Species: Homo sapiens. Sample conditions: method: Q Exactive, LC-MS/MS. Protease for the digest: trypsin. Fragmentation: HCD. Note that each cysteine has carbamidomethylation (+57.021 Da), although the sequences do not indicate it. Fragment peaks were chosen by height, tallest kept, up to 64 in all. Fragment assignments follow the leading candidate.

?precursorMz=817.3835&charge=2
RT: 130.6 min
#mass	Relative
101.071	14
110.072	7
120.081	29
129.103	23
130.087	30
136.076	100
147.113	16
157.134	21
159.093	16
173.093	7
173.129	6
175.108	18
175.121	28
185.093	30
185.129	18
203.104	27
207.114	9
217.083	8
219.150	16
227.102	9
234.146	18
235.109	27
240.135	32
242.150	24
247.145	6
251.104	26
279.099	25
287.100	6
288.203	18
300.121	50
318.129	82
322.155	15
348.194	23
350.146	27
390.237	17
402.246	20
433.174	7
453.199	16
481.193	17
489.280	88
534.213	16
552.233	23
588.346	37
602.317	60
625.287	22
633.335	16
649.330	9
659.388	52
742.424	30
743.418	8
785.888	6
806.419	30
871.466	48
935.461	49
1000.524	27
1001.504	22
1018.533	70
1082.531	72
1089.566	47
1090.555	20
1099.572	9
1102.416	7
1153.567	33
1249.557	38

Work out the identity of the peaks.
- 120.08: imm F
- 136.08: imm Y
- 175.11: a2
- 175.12: y1
- 185.09: b2-H2O
- 203.10: b2
- 207.11: int. YA-CO
- 217.08: int. TD
- 235.11: int. YA
- 251.10: int. DY-CO
- 279.10: int. DY
- 288.20: y2
- 300.12: b3-H2O
- 318.13: b3
- 402.25: y3
- 453.20: a4
- 481.19: b4
- 489.28: y4
- 552.23: b5
- 588.35: y5
- 659.39: y6
- 742.42: y7-CH4SO
- 806.42: y7
- 871.47: y8-CH4SO
- 935.46: y8
- 1018.53: y9-CH4SO
- 1082.53: y9
- 1089.57: y10-CH4SO
- 1153.57: y10

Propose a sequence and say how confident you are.
TTDYAFEM[Oxidation]AVSNIR
Est. probability: 0.99

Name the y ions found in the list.
y1, y2, y3, y4, y5, y6, y7, y8, y9 and y10.